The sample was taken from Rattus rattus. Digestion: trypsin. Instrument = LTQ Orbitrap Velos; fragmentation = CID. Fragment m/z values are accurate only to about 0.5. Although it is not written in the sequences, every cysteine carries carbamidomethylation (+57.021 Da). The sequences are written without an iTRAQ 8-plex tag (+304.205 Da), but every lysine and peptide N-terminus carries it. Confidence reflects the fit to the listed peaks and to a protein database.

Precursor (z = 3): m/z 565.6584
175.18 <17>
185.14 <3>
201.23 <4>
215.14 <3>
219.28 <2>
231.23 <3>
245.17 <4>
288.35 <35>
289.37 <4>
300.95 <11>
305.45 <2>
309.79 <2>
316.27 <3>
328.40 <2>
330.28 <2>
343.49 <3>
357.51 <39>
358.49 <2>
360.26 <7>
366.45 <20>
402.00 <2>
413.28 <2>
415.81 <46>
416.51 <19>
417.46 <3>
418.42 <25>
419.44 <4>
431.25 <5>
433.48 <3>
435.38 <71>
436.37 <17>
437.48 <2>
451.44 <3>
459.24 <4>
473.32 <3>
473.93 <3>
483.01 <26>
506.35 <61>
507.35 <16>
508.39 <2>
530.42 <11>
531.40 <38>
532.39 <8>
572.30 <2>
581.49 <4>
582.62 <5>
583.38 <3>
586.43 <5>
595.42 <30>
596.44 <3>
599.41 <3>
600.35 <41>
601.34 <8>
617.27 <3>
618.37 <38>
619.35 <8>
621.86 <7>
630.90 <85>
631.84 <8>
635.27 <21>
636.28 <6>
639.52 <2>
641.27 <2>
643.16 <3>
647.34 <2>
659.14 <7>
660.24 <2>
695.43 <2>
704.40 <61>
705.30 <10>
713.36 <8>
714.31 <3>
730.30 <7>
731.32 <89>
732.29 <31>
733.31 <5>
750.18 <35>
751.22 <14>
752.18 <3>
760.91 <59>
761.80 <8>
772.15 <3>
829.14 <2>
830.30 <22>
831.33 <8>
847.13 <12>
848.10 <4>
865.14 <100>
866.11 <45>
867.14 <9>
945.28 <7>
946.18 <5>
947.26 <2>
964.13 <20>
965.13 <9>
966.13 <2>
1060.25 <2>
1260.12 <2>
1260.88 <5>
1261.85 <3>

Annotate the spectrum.
175.18 [y1] | 288.35 [y2] | 366.45 [b4^2+ or y6-H2O^2+] | 418.42 [b1] | 419.44 [b1 isotope] | 435.38 [y3] | 436.37 [y3 isotope] | 473.32 [b6^2+] | 483.01 [y8^2+] | 506.35 [y4] | 507.35 [y4 isotope] | 531.40 [b2] | 532.39 [b2 isotope] | 595.42 [b8^2+] | 600.35 [b3-H2O] | 601.34 [b3-H2O isotope] | 617.27 [y5-H2O] | 618.37 [b3] | 619.35 [b3 isotope] | 630.90 [b9^2+] | 635.27 [y5] | 636.28 [y5 isotope] | 639.52 [y11^2+] | 704.40 [b10^2+] | 713.36 [b4-H2O] | 714.31 [b4-H2O isotope] | 731.32 [b4] | 732.29 [b4 isotope] | 750.18 [y6] | 751.22 [y6 isotope] | 760.91 [b11^2+] | 830.30 [b5] | 831.33 [b5 isotope] | 865.14 [y7] | 866.11 [y7 isotope]

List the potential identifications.
LLSLVDDEAFIR - almost certain

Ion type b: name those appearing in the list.
b1, b2, b3, b4, b5, b6, b8, b9, b10 and b11.